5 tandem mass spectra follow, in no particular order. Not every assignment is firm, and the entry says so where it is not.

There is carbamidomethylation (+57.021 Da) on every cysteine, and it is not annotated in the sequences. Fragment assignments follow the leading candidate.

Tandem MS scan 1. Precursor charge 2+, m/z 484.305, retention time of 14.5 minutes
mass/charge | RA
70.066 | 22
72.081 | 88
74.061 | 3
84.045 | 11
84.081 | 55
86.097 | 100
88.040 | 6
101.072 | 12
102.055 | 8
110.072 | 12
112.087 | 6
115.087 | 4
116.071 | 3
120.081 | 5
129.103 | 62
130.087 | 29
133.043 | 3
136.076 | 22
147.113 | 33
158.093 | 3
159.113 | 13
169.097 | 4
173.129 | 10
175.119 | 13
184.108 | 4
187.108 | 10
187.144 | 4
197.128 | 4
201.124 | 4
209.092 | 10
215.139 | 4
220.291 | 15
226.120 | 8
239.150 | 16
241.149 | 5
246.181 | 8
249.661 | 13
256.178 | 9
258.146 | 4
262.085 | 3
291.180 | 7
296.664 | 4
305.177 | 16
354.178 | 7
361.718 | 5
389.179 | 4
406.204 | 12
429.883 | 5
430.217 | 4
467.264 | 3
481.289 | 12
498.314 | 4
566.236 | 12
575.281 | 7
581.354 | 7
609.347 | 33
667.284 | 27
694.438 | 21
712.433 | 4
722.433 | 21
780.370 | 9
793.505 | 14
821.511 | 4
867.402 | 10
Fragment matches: 70.066: immonium P | 72.081: immonium V | 84.045: immonium Q-NH3 | 84.081: immonium K-NH3 | 86.097: immonium L/I | 101.072: immonium Q | 112.087: immonium R-NH3 | 129.103: y1-H2O | 130.087: y1-NH3 | 147.113: y1 | 226.120: internal PQ | 239.150: b2-NH3 | 241.149: b4++ | 246.181: y2 | 256.178: b2 | 296.664: b5-NH3++ | 305.177: b5++ | 354.178: internal PQQ | 361.718: b6++ | 467.264: internal PQQL | 481.289: b4 | 581.354: a5 | 609.347: b5 | 694.438: a6 | 712.433: y6 | 722.433: b6
Putative IDs: {"VRPQQLVK": "65%"}
Observed mass: 966.595 Da

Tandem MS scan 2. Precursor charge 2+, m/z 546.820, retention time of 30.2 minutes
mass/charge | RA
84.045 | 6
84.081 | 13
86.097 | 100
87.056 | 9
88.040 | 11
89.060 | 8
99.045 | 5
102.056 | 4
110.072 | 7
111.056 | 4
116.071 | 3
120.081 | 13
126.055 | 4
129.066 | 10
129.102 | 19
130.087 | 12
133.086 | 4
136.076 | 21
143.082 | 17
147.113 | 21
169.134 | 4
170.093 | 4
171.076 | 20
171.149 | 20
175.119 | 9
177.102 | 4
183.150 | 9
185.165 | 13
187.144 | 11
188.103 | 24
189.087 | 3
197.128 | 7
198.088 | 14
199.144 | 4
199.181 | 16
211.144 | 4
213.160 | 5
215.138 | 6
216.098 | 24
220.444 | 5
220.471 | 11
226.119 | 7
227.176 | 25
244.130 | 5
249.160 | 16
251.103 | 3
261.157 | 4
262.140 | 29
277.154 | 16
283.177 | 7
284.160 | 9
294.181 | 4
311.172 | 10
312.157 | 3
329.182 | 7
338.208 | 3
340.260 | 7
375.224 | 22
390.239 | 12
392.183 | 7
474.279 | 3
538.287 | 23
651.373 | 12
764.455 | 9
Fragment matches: 84.081: immonium K-NH3 | 86.097: immonium L/I | 87.056: a1 | 88.040: immonium D | 129.102: y1-H2O | 130.087: y1-NH3 | 136.076: immonium Y | 147.113: y1 | 187.144: internal TL-CO | 188.103: a2 | 197.128: internal TL-H2O | 198.088: b2-H2O | 199.181: internal LI-CO | 215.138: internal TL | 216.098: b2 | 227.176: internal LI | 244.130: y2-H2O | 249.160: internal IY-CO | 262.140: y2 | 277.154: internal IY | 311.172: b3-H2O | 312.157: b3-NH3 | 329.182: b3 | 340.260: internal LII | 375.224: y3 | 390.239: internal IIY | 392.183: internal YLD | 538.287: y4 | 651.373: y5 | 764.455: y6
Putative IDs: {"NTLIIYLDK": "99%"}
From protein: Complement C3 (C3, Q2UVX4)
Observed mass: 1091.625 Da

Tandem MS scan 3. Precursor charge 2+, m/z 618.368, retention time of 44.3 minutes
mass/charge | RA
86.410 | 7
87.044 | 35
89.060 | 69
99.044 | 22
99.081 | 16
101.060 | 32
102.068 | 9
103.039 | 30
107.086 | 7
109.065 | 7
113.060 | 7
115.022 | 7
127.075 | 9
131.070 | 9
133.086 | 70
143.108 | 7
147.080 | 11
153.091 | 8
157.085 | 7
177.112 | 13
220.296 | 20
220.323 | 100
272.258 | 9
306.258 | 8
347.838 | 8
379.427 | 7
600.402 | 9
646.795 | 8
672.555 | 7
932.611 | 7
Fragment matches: no ion series assigned
Putative IDs: no peptide assigned
Observed mass: 1234.721 Da

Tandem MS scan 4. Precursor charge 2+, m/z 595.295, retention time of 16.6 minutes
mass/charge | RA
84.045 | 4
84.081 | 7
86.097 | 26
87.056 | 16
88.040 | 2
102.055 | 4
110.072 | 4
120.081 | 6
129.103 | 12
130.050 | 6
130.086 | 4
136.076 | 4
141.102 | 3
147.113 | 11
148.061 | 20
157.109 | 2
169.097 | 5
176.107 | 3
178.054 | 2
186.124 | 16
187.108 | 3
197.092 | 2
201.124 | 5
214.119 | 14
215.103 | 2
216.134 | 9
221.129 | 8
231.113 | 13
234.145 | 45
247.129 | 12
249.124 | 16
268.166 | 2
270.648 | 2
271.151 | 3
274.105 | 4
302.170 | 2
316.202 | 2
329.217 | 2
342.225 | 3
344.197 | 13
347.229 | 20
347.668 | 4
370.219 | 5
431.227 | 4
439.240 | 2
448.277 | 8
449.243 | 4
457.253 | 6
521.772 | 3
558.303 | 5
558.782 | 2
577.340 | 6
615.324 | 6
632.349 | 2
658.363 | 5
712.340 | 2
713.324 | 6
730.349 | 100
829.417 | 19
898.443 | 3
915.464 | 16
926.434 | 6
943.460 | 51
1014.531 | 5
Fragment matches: no ion series assigned
Putative IDs: not identified
Observed mass: 1188.575 Da

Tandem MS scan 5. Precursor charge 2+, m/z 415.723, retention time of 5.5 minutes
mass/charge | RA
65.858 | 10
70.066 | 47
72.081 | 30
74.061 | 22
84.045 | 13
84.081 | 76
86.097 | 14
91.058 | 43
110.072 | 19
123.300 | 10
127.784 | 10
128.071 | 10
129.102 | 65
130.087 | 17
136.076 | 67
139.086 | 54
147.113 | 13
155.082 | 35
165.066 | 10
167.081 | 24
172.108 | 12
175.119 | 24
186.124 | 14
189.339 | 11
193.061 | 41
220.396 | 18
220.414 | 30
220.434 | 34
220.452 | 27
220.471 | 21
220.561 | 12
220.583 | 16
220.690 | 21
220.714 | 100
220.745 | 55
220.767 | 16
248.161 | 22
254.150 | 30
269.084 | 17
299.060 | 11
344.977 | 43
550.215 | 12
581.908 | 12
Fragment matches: no ion series assigned
Putative IDs: unknown
Observed mass: 829.431 Da

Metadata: In terms of species, the sample is from Plasmodium falciparum 3D7. The sample: treatment: Myc-Trap immunoprecipitation; extract: anti-Myc immunoprecipitate eluate. Protease for the digest: trypsin. Which instrument and fragmentation? Q Exactive HF and HCD.